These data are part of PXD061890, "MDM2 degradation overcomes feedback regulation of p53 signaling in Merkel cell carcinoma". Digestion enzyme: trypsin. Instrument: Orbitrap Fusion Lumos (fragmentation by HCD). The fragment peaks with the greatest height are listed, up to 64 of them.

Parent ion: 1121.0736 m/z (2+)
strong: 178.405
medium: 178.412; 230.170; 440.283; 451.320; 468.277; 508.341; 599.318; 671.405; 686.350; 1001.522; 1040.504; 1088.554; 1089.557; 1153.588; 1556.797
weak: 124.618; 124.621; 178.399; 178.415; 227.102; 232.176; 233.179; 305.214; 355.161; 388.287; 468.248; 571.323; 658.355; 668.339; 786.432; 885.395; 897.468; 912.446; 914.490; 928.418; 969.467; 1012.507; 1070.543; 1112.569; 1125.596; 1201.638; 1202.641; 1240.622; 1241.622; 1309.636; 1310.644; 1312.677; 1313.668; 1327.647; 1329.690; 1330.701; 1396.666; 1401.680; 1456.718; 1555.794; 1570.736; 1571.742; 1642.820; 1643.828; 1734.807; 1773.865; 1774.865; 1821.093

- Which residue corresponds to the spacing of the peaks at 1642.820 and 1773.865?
  With a residue mass of 131.040, methionine (M) matches the gap of 131.045.

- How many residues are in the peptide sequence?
  It has 14 residues.

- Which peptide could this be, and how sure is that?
  [TMTpro]-YMSPEQISSQDYGK[TMTpro]
How sure: 99%
Not ruled out: none in contention

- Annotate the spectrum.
  468.277: b1 | 686.350: b3 | 671.405: y3 | 599.318: b2 | 508.341: y2 | 1089.557: y7 13C | 1088.554: y7 | 1040.504: b6 | 1556.797: y11 13C | 1001.522: y6 | 1153.588: b7 | 440.283: a1 | 451.320: y1 | 305.214: tag ion | 786.432: y4 | 912.446: b5 | 1555.794: y11 | 1202.641: y8 13C | 1201.638: y8 | 658.355: a3 | 914.490: y5 | 355.161: int. PEQ | 1241.622: b8 13C | 571.323: a2 | 1240.622: b8 | 1774.865: y13 13C | 1012.507: a6 | 1329.690: y9 | 1310.644: b9-H2O 13C | 1642.820: y12 | 1570.736: b11 | 1070.543: y7-H2O | 1327.647: b9 | 897.468: y5-NH3 | 227.102: int. PE | 1125.596: a7 | 1773.865: y13 | 1312.677: y9-NH3 | 668.339: b3-H2O | 468.248: int. PEQI | 1309.636: b9-H2O

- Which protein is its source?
  Interferon-induced, double-stranded RNA-activated protein kinase (EIF2AK2, P19525), residues 454 to 467.

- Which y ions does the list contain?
  y1, y2, y3, y4, y5, y6, y7, y8, y9, y11, y12 and y13.

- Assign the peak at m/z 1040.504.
  It is b6 at m/z 1040.504: the first 6 residues (YMSPEQ), charge 1+.

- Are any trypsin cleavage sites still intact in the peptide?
  None present.